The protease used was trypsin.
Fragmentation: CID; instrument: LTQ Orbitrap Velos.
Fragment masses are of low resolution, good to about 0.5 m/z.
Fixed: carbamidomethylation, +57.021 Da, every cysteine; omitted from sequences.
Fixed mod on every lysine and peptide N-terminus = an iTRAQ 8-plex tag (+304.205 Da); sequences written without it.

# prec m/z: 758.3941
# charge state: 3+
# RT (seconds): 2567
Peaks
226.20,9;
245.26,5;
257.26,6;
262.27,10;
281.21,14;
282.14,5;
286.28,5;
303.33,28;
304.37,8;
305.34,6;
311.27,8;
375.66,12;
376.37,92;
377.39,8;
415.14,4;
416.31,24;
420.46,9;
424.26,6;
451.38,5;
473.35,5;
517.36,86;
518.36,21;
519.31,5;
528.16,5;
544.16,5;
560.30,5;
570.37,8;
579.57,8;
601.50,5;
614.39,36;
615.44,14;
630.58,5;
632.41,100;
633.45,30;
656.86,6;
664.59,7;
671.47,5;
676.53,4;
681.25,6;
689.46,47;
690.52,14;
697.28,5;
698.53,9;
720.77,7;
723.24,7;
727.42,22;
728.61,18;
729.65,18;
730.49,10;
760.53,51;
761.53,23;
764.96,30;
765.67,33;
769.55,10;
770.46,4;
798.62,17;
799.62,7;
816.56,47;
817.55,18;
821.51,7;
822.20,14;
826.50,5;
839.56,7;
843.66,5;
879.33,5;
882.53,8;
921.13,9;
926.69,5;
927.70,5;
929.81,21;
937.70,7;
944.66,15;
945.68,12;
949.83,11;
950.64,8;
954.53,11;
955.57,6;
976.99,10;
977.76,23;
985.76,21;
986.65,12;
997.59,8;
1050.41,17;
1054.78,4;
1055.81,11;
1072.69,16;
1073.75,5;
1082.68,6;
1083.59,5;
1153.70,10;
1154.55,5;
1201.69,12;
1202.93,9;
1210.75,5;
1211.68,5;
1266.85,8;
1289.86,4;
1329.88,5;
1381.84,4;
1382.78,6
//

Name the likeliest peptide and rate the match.
APSEAPQSEQQALDTLQR
Certainty: 99%
Could also be: none

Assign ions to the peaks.
286.28 -> y2-17, 303.33 -> y2, 376.37 -> b1, 377.39 -> b1+i, 416.31 -> y3, 473.35 -> b2, 517.36 -> y4, 518.36 -> y4+i, 614.39 -> y5-18, 632.41 -> y5, 633.45 -> y5+i, 671.47 -> b4-18, 689.46 -> b4, 690.52 -> b4+i, 727.42 -> y6-18, 760.53 -> b5, 761.53 -> b5+i, 764.96 -> b12^2, 798.62 -> y7-18, 816.56 -> y7, 817.55 -> y7+i, 821.51 -> b13^2, 839.56 -> b6-18, 926.69 -> y8-18, 929.81 -> b15^2, 944.66 -> y8, 949.83 -> y17^2, 1050.41 -> b17^2, 1072.69 -> y9 or b8, 1201.69 -> y10 or b9, 1329.88 -> b10

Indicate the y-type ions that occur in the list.
y2, y3, y4, y5, y7, y8 and y17.

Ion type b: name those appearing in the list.
b1, b2, b4, b5, b10, b12, b13, b15 and b17.